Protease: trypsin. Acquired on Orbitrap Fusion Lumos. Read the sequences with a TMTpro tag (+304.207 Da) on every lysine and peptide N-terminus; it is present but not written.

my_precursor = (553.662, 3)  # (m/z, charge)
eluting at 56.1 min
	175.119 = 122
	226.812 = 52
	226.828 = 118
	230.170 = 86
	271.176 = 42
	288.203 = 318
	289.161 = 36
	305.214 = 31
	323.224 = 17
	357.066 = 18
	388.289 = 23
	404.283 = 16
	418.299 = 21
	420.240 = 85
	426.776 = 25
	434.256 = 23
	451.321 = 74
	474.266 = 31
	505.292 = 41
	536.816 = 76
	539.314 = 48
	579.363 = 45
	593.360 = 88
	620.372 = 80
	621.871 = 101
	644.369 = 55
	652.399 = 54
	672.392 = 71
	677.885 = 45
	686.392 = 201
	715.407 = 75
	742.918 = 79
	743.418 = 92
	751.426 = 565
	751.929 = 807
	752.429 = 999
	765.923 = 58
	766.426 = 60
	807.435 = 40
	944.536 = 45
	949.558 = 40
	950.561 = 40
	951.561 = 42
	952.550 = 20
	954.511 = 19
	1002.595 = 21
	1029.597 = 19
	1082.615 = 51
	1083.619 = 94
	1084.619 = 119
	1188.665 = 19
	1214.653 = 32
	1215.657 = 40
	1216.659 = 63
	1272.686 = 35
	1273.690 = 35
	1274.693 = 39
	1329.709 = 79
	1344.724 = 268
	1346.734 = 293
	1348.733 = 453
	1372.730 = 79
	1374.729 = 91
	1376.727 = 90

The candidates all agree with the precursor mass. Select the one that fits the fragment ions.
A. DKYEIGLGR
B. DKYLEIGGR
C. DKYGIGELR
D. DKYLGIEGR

C, DKYGIGELR. Series b and y, matched ions: 6 for A, 7 for B, 12 for C and 8 for D.

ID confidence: 99%
Fragment assignments: y(1) at 175.119, y(2) at 288.203, y(4) at 474.266, y(6) at 644.369, y(7) at 807.435, y(8)^2 at 620.372, b(1) at 420.240, b(2)^2 at 426.776, b(4)^2 at 536.816, b(5)^2 at 593.360, b(6)^2 at 621.871, b(7)^2 at 686.392, y(2)-17 at 271.176, cleaved tag at 305.214